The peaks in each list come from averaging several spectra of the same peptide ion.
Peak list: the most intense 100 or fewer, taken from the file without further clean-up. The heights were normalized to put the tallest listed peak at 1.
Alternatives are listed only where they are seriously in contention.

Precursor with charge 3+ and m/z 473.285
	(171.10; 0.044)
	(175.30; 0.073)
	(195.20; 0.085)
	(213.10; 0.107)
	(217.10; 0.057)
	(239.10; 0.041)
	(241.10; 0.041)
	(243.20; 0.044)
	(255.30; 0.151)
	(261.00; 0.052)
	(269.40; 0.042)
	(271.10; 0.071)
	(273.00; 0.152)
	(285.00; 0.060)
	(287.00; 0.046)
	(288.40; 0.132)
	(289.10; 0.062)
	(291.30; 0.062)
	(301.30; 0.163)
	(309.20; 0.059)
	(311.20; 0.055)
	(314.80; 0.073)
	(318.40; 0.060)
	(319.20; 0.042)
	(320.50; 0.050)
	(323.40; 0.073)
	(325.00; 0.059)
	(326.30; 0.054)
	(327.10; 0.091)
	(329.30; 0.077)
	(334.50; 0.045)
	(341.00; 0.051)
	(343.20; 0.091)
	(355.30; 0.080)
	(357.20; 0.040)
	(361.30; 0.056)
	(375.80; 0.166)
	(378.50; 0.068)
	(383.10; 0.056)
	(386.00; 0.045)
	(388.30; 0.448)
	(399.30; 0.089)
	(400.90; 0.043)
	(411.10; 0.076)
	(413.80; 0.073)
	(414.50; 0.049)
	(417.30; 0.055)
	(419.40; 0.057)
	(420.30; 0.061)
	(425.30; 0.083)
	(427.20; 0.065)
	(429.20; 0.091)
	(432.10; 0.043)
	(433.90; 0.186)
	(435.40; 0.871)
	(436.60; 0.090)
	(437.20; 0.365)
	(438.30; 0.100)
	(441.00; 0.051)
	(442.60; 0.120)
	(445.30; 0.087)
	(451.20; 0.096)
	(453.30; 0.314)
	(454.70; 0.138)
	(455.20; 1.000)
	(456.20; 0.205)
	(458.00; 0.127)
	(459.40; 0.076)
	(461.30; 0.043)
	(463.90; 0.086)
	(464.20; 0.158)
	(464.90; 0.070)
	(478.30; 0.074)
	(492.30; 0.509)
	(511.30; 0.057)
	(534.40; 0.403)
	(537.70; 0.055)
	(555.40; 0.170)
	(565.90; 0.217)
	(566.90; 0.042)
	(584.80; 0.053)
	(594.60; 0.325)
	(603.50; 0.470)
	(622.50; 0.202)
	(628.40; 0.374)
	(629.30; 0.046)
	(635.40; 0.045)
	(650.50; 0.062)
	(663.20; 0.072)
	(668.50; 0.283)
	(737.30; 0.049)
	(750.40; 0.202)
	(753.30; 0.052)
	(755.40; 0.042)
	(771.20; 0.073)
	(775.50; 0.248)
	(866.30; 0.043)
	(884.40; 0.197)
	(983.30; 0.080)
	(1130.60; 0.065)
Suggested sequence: LVLASAISEVFLR (confidence 99%)
Monoisotopic mass: 1416.8341 Da; Intensity explained: 37%; Bonds covered: 9 of 12; Species: Schizosaccharomyces pombe
Assignments: 175.30 [y1]; 195.20 [b2-H2O]; 213.10 [b2]; 288.40 [y2]; 326.30 [b3]; 375.80 [y6²⁺]; 417.30 [y3-H2O]; 433.90 [b9-H2O²⁺]; 435.40 [y3]; 492.30 [b10²⁺]; 511.30 [y9²⁺]; 534.40 [y4]; 555.40 [b6]; 565.90 [b11²⁺]; 594.60 [y11-H2O²⁺]; 603.50 [y11²⁺]; 622.50 [b12²⁺]; 650.50 [b7-H2O]; 668.50 [b7]; 750.40 [y6]; 1130.60 [b11]

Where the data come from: Origin (species): Schizosaccharomyces pombe. Fragmentation was done with CID. Fragment tolerance: 0.5 m/z.